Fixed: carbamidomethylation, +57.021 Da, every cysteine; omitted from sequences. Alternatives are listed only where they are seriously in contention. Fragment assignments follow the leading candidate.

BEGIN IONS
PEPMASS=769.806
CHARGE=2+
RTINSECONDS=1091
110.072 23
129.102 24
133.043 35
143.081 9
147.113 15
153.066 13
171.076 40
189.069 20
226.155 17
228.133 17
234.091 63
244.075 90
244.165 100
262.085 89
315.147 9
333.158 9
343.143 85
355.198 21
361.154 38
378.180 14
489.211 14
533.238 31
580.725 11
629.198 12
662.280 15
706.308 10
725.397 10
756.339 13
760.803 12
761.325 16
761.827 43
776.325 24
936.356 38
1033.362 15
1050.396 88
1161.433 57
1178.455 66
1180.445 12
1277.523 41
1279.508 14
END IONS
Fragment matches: {"y1 +K": 147.113, "y2 +P": 244.165, "y4 +CE": 533.238, "y5 +E": 662.280, "y6 +N": 776.325, "y7 +C": 936.356, "y8 +N": 1050.396, "y9 +Q": 1178.455, "y10 +V": 1277.523, "b2 +CT": 262.085, "b3 +V": 361.154, "b4 +Q": 489.211, "y1-18": 129.102, "y2-18": 226.155, "y3-18": 355.198, "y8-17": 1033.362, "y9-17": 1161.433, "y9-18^2": 580.725, "b2-18": 244.075, "b3-18": 343.143, "a1": 133.043, "a2": 234.091, "a3": 333.158, "p-18^2": 760.803, "VQ internal": 228.133}
Likeliest peptide: CTVQNCNECEPK (confident)
Elemental formula: C58H95N19O24S3; Calculated mass: 1537.5959 Da; Intensity explained: 80%; Cleavages seen: 9 of 11; Source protein: High cysteine membrane protein Group 5 (GL50803_0021321, A8BR95); Species: Giardia intestinalis; Observed mass: 1537.597 Da

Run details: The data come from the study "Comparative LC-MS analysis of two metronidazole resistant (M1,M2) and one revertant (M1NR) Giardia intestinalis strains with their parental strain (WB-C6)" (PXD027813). Sample from Giardia lamblia ATCC 50803. Experimental condition: material: trophozoite cells; medium: TYI-S-33; strain: WB-C6; genotype: parental, metronidazole sensitive. The proteins had been digested by trypsin. Note that the data were acquired on Q Exactive Plus with HCD fragmentation.